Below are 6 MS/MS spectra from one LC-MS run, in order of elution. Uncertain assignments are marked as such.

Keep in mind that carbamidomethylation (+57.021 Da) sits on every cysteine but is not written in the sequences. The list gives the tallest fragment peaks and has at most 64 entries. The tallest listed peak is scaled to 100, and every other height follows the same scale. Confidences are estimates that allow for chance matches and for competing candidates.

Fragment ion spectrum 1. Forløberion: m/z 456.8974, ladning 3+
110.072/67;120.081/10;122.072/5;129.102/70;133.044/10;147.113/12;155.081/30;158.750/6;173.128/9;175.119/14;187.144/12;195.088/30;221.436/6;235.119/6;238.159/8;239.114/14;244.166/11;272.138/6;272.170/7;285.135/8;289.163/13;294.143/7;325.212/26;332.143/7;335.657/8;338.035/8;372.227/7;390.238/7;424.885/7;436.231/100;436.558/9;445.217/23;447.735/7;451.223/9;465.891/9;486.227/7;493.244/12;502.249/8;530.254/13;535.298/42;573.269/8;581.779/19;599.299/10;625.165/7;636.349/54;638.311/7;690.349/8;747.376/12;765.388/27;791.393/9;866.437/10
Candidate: [+43.0058]-KGHHTETVFNR (prob. 99%)
Mods: carbamylation on the N-terminus
Source protein: Chromodomain-helicase-DNA-binding protein 8 (CHD8, Q9HCK8)
Location: 2394-2404
Precursor neutral mass: 1367.670 Da
Explained peaks: 110.072: immonium H; 120.081: immonium F; 175.119: y1; 195.088: internal GH; 239.114: internal HT; 272.138: y2-NH3; 289.163: y2; 294.143: b5-NH3++; 332.143: internal TET; 436.231: y3; 451.223: prec-NH3+++; 486.227: b4-NH3; 493.244: y8-H2O++; 502.249: y8++; 535.298: y4; 599.299: y10++; 636.349: y5; 747.376: y6-H2O; 765.388: y6; 866.437: y7

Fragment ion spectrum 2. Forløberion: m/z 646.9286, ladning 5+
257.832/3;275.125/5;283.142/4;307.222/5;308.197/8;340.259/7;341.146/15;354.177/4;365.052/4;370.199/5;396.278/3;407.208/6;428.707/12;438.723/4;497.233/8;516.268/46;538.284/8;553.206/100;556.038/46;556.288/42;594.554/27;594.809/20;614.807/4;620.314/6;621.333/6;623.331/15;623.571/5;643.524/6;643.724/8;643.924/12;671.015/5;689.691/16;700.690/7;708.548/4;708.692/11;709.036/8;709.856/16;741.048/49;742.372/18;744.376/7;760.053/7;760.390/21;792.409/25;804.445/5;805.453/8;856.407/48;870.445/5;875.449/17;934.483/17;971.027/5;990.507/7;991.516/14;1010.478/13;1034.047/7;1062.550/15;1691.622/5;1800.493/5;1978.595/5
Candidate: HHLQPENPGPGGAAPSLEQNRGREPEASGLK (prob. 90%)
Mods: none
Source protein: Ribosomal RNA processing protein 1 homolog B (RRP1B, Q14684)
Location: 407-437
Precursor neutral mass: 3229.607 Da
Explained peaks: 275.125: b2; 283.142: internal PGGA; 341.146: internal PEN; 354.177: internal PGGAA; 370.199: b3-H2O; 407.208: y8-NH3++; 428.707: b7++; 497.233: b9-NH3++; 516.268: b4; 623.331: y17+++; 643.524: prec-NH3^5; 643.724: prec-NH3^5 isotope; 643.924: prec-NH3^5 2nd isotope; 689.691: y20+++; 708.692: y21+++; 741.048: y22+++; 742.372: b6; 760.053: y23+++; 792.409: y24+++; 856.407: b7; 934.483: y17++; 1010.478: b9; 1034.047: y20++; 1062.550: y21++

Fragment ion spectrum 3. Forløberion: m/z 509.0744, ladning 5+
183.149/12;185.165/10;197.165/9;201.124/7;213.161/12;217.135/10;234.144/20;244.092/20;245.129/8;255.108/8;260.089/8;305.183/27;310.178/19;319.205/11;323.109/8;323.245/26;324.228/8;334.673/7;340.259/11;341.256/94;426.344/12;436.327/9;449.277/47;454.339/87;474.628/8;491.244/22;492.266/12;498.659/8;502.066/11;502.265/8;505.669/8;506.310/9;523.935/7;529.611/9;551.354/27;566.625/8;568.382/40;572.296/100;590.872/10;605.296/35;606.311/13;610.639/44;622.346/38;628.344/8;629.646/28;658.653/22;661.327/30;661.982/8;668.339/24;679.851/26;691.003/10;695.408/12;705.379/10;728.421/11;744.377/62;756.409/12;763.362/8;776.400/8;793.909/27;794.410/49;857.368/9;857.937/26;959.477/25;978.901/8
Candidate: KLVINSGNGAVEDRKPSGLNGEASK picked at isotope +1 (prob. 70%); KLVINSGN[+0.9840]GAVEDRKPSGLNGEASK (prob. 15%)
The 1 Da shift has two readings: isotope or deamidation.
Source protein: CD44 antigen (CD44, P16070)
Location: 681-705
Precursor neutral mass: 2540.336 Da (M+1 peak)
Explained peaks (top candidate): 185.165: internal LV-CO; 213.161: internal LV; 234.144: y2; 305.183: y3; 319.205: b6-H2O++; 323.245: b3-H2O; 324.228: b3-NH3; 341.256: b3; 426.344: a4; 436.327: b4-H2O; 454.339: b4; 491.244: y5; 529.611: y15+++; 551.354: b5-NH3; 568.382: b5; 572.296: y17+++; 605.296: y6; 622.346: y12++; 679.851: y13++; 695.408: b7-NH3; 744.377: y14++; 793.909: y15++; 794.410: y15++ isotope; 857.937: y17++; 959.477: y10

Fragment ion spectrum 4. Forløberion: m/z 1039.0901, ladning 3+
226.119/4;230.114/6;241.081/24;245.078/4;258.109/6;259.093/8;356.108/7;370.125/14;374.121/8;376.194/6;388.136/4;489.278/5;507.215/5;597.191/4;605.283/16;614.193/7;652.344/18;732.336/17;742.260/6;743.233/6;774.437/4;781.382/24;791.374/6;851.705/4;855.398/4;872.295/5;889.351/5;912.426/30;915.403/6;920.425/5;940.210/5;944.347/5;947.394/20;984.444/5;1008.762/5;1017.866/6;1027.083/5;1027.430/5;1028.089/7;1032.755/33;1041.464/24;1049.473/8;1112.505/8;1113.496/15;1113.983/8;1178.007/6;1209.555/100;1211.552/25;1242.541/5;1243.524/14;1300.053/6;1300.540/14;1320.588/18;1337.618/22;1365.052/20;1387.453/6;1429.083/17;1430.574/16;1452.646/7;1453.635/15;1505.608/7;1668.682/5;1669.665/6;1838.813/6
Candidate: QEEEDEEEEEEEKDQPAEMEYLNSR picked at isotope +1 (prob. 85%)
Mods: none
Source protein: Transcription cofactor vestigial-like protein 3 (VGLL3, A8MV65)
Location: 63-87
Precursor neutral mass: 3114.248 Da (M+1 peak)
Explained peaks: 226.119: internal QP; 230.114: a2; 241.081: b2-NH3; 245.078: internal ED; 258.109: b2; 259.093: internal EE; 356.108: internal EED-H2O; 370.125: b3-NH3; 374.121: internal EED; 376.194: y3; 388.136: internal EEE; 489.278: y4; 605.283: y10++; 614.193: b5-NH3; 652.344: y5; 742.260: b6-H2O; 743.233: b6-NH3; 781.382: y6; 855.398: y14++; 872.295: b7-NH3; 912.426: y7; 944.347: b15-H2O++; 984.444: y16++; 1032.755: prec-H2O+++; 1041.464: y8; 1112.505: y9; 1113.496: y18++; 1178.007: y19++; 1209.555: y10; 1242.541: y20++; 1300.053: y21++; 1320.588: y11-NH3; 1337.618: y11; 1387.453: b11-H2O; 1429.083: y23++; 1452.646: y12; 1838.813: y15

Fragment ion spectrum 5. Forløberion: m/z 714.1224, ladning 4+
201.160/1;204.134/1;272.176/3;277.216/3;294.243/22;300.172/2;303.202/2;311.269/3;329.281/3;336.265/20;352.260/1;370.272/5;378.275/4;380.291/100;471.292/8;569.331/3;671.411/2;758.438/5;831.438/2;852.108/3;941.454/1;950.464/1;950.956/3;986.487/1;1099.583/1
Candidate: LWVDRYLTFM[+15.9949]EERGSPVSSLPAVGK (prob. 90%)
Mods: oxidation on M10
Source protein: AT-rich interactive domain-containing protein 1B (ARID1B, Q8NFD5)
Location: 1141-1165
Precursor neutral mass: 2852.460 Da
Explained peaks: 204.134: y2; 272.176: a2; 300.172: b2; 303.202: y3; 471.292: y5; 671.411: y7; 758.438: y8; 852.108: y23+++; 941.454: b15-H2O++; 950.464: b15++

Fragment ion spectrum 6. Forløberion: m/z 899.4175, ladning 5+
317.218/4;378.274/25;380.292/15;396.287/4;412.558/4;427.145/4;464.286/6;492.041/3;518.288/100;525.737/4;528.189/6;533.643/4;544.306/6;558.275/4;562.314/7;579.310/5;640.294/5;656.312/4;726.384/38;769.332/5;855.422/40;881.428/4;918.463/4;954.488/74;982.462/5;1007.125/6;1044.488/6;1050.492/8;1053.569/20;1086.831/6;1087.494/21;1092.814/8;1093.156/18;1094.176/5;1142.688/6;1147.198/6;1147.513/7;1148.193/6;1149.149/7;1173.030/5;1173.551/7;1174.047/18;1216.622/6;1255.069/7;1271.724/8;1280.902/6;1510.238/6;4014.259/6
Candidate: EEGETADTVGCCSLRVEHIN[+0.9840]LHPELDGQEYVVEFDFLGK (prob. 50%); EEGETADTVGCCSLRVEHINLHPELDGQ[+0.9840]EYVVEFDFLGK (prob. 5%)
These differ only in where the modification sits.
Precursor neutral mass: 4492.051 Da
Explained peaks (top candidate): 317.218: y3; 427.145: b4-H2O; 464.286: y4; 518.288: y9-H2O++; 528.189: b5-H2O; 579.310: y5; 640.294: internal PELDGQ; 726.384: y6; 855.422: y7; 954.488: y8; 1053.569: y9; 1093.156: b29+++; 1147.513: b30+++; 1216.622: y10; 1255.069: b22++

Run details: The sample material stems from Homo sapiens. Experimental condition: strain: U2OS; extract: His10-SUMO-2 conjugate purification (denaturing). The protease here was trypsin. Fragmentation was carried out by HCD.